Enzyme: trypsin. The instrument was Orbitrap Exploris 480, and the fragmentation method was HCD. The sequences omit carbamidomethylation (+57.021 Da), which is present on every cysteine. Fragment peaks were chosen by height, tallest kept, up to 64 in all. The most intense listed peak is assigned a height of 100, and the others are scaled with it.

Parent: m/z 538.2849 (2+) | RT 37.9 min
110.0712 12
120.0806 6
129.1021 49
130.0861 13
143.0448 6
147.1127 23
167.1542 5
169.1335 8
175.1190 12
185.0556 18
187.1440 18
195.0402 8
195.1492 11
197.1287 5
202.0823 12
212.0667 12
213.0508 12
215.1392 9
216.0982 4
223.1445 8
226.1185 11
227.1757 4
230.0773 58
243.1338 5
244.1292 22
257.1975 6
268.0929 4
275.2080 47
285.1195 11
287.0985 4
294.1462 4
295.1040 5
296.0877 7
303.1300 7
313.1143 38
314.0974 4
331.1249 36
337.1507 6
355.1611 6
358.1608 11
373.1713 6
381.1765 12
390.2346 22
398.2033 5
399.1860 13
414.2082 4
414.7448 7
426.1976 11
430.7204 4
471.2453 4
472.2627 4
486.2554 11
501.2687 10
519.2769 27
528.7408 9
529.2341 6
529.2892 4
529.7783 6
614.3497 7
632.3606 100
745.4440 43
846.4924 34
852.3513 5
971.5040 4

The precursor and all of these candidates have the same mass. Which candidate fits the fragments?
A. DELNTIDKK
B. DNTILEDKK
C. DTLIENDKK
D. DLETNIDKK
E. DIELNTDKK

B

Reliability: 99%
Fragment assignments: {"147.1127": "y1", "275.2080": "y2", "390.2346": "y3", "519.2769": "y4", "632.3606": "y5", "745.4440": "y6", "846.4924": "y7", "230.0773": "b2", "331.1249": "b3", "129.1021": "y1-H2O", "130.0861": "y1-NH3", "257.1975": "y2-H2O", "501.2687": "y4-H2O", "614.3497": "y5-H2O", "414.7448": "y7-H2O^2+", "472.2627": "y8-NH3^2+", "212.0667": "b2-H2O", "213.0508": "b2-NH3", "313.1143": "b3-H2O", "314.0974": "b3-NH3", "426.1976": "b4-H2O", "202.0823": "a2", "303.1300": "a3", "187.1440": "TI-CO internal", "197.1287": "TI-H2O internal", "215.1392": "TI internal", "216.0982": "NT internal", "227.1757": "IL internal", "243.1338": "LE internal", "244.1292": "DK internal", "355.1611": "EDK-H2O internal", "358.1608": "LED internal", "373.1713": "EDK internal", "471.2453": "ILED internal", "486.2554": "LEDK internal"}